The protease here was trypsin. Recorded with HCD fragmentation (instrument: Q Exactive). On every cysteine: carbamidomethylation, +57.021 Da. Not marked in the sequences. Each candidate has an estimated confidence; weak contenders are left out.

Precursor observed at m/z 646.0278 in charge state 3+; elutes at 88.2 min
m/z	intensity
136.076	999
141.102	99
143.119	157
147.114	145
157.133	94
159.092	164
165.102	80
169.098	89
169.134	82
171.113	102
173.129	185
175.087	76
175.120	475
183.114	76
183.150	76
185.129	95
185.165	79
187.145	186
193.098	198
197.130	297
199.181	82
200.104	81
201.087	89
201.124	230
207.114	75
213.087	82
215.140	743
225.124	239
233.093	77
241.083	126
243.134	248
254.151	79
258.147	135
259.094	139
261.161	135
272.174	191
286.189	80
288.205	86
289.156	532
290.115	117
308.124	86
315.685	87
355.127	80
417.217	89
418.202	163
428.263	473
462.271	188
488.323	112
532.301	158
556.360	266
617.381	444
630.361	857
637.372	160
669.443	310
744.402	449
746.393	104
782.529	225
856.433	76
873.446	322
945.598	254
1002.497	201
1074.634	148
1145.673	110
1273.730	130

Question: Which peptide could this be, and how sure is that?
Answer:
- ELGYSLGAAEYLIKPVGR: high, 99%

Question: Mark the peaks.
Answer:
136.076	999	immonium Y
141.102	99	?
143.119	157	?
147.114	145	?
157.133	94	?
159.092	164	?
165.102	80	?
169.098	89	?
169.134	82	?
171.113	102	?
173.129	185	?
175.087	76	?
175.120	475	y1
183.114	76	?
183.150	76	?
185.129	95	?
185.165	79	?
187.145	186	?
193.098	198	?
197.130	297	?
199.181	82	?
200.104	81	int GAA
201.087	89	?
201.124	230	?
207.114	75	?
213.087	82	?
215.140	743	a2
225.124	239	b2-H2O
233.093	77	?
241.083	126	?
243.134	248	b2
254.151	79	int PVG
258.147	135	int SLG
259.094	139	?
261.161	135	?
272.174	191	?
286.189	80	?
288.205	86	?
289.156	532	?
290.115	117	int GYS-H2O
308.124	86	int GYS
315.685	87	?
355.127	80	?
417.217	89	?
418.202	163	?
428.263	473	y4
462.271	188	?
488.323	112	?
532.301	158	?
556.360	266	y5
617.381	444	?
630.361	857	?
637.372	160	y12++
669.443	310	y6
744.402	449	?
746.393	104	b14-NH3++
782.529	225	y7
856.433	76	?
873.446	322	?
945.598	254	y8
1002.497	201	?
1074.634	148	y9
1145.673	110	y10
1273.730	130	y12

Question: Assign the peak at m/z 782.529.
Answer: The annotation at m/z 782.529 is y7, which stands for the last 7 residues (LIKPVGR), charge 1+.